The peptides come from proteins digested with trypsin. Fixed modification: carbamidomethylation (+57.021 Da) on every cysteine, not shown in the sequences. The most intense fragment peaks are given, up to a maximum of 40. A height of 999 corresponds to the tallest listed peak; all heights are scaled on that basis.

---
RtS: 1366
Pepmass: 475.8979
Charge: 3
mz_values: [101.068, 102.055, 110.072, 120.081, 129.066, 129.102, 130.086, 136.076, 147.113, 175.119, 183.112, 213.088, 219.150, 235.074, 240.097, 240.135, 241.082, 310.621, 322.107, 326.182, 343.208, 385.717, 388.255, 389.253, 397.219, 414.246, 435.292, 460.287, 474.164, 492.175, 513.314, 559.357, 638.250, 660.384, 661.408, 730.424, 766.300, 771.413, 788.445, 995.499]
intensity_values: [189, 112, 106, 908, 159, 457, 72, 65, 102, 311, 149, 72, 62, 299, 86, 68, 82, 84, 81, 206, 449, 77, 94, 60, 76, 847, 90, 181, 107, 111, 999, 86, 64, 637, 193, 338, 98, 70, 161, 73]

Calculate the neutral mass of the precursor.
1424.672 Da, where the mass equals 3 times (m/z − 1.00728).

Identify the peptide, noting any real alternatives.
M[+15.9949]SSSTQQFVAPAR
Confidence in the match: 99%

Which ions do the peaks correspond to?
513.314  y5
120.081  imm(F)
414.246  y4
660.384  y6
343.208  y3
175.119  y1
235.074  b2
326.182  y3-NH3
788.445  y7
492.175  b5-H2O
766.300  b7
322.107  b3
397.219  y4-NH3
771.413  y7-NH3
240.135  internal APA
638.250  b6

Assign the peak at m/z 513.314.
m/z 513.314 = y5; the last 5 residues (VAPAR), charge 1+.

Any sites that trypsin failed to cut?
Zero.

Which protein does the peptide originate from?
glycogenin glucosyltransferase (SMACR_06637, A0A8S8ZK61), residues 329 to 341.